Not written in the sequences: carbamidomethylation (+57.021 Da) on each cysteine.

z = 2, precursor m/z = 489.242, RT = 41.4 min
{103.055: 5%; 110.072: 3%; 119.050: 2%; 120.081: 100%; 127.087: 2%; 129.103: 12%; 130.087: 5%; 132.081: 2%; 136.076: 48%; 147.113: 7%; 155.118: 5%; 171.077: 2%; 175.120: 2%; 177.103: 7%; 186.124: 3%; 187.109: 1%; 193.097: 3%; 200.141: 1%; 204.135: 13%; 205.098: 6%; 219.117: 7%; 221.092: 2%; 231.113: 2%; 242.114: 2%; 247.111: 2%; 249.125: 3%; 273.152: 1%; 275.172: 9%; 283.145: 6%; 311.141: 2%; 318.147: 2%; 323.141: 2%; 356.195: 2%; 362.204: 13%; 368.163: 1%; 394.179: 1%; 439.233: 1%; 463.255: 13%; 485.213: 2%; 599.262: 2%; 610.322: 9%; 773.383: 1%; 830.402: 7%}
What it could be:
#1 FGYFTSAGK (very strong)
Mods: none | Calculated monoisotopic mass: 976.4654 Da | Matched intensity: 85% | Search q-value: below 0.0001 | Protein match: PQQ-binding-like beta-propeller repeat protein (FUT82_05460, A0A0B7GUK1)
Peaks accounted for: {"147.113": "y1", "204.135": "y2", "275.172": "y3", "362.204": "y4", "463.255": "y5", "610.322": "y6", "773.383": "y7", "830.402": "y8", "205.098": "b2", "368.163": "b3", "129.103": "y1-18", "130.087": "y1-17", "186.124": "y2-18", "187.109": "y2-17", "177.103": "a2", "193.097": "int GY-28", "221.092": "int GY", "231.113": "int FT-18", "249.125": "int FT", "283.145": "int YF-28", "311.141": "int YF", "120.081": "immonium F", "136.076": "immonium Y"}

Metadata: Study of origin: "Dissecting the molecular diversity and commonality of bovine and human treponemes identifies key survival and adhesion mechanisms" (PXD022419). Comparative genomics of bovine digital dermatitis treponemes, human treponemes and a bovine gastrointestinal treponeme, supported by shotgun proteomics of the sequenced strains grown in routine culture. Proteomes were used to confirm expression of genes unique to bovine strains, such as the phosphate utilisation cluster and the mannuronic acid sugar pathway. The protease here was trypsin. The mass spectrometer was Q Exactive.